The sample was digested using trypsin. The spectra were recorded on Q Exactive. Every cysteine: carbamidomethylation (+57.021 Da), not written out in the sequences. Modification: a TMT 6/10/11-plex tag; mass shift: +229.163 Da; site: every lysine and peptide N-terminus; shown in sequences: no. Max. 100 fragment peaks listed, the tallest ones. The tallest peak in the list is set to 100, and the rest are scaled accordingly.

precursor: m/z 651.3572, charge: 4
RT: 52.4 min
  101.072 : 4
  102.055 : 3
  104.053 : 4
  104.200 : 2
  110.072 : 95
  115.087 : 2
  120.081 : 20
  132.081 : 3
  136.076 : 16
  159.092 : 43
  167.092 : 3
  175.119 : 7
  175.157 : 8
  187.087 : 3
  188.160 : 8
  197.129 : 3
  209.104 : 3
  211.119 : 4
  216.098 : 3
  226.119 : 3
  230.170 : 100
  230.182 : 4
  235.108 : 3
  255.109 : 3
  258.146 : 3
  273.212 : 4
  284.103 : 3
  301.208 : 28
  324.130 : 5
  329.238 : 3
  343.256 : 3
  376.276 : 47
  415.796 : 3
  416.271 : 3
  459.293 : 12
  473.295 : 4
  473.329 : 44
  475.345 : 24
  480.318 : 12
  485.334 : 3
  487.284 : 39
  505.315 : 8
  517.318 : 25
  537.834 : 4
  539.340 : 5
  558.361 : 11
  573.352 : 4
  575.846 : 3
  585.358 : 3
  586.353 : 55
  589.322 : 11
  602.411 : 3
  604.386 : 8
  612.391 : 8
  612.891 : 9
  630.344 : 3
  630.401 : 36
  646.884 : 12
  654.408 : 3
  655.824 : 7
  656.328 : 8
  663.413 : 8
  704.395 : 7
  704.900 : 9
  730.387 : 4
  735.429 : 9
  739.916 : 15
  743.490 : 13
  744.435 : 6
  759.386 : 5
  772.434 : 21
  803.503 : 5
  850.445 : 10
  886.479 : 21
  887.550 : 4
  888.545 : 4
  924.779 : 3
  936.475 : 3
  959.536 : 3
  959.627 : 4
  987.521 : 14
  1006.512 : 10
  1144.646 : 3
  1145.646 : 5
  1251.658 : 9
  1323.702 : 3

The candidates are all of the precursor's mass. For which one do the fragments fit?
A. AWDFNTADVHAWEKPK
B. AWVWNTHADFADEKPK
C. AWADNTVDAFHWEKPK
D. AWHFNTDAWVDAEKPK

B, that is, AWVWNTHADFADEKPK. Matching b and y ions: 8 for A, 17 for B, 9 for C and 8 for D.

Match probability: 90%
Fragment annotation: y1 (376.276); y2 (473.329); y3++ (415.796); y4 (959.627); y4++ (480.318); y5++ (537.834); y6++ (573.352); y7++ (646.884); y8++ (704.395); y9++ (739.916); b1 (301.208); b2 (487.284); b3 (586.353); b4 (772.434); b5 (886.479); b6 (987.521); b9++ (655.824); y11-NH3++ (850.445); a1 (273.212); a2 (459.293); a3 (558.361); a4 (744.435); a6 (959.536); internal HA (209.104); internal NT (216.098); internal HAD (324.130); imm(E) (102.055); imm(H) (110.072); imm(F) (120.081); imm(W) (159.092); intact tag (230.170); b9++ isotope (656.328); y8++ isotope (704.900)